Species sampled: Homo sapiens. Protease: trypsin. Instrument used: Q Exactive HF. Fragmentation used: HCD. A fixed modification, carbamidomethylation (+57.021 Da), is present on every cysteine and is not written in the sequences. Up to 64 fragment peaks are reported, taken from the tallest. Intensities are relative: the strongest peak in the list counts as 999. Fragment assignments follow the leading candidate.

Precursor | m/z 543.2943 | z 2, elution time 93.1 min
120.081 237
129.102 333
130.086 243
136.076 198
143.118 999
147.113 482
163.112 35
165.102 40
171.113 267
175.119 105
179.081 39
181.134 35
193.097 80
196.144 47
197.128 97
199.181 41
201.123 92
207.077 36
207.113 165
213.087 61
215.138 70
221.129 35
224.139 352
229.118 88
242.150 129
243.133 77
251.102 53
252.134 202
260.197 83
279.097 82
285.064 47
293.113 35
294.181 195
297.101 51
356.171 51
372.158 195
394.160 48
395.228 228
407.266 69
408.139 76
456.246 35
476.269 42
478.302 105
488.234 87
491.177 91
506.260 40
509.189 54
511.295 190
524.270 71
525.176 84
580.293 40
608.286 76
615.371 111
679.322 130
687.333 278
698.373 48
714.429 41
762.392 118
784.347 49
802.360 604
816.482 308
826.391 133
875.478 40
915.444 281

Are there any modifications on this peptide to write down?
Affirmative: cyclisation to pyroglutamate on the N-terminus and oxidation on M3.

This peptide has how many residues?
9 residues.

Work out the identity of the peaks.
147.113 y1 | 129.102 y1-H2O | 130.086 y1-NH3 | 120.081 immonium F | 372.158 b3 | 511.295 parent-CH4SO^2+ | 207.113 b2-H2O | 826.391 b7 | 679.322 b6 | 762.392 b7-CH4SO | 478.302 y4 | 197.128 a2 | 260.197 y2 | 608.286 b5 | 407.266 y3 | 356.171 int. HAF | 714.429 y6 | 875.478 b8-CH4SO | 580.293 a5

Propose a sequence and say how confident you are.
(pyro)-QLM(ox)VHAFIK
Est. probability: 0.99
Probably mixed in: GLIDYETFK/2 at m/z 543.28, with 171.113 b2 | 294.181 y2 | 395.228 y3 | 524.270 y4 | 687.333 y5 | 802.360 y6 | 915.444 y7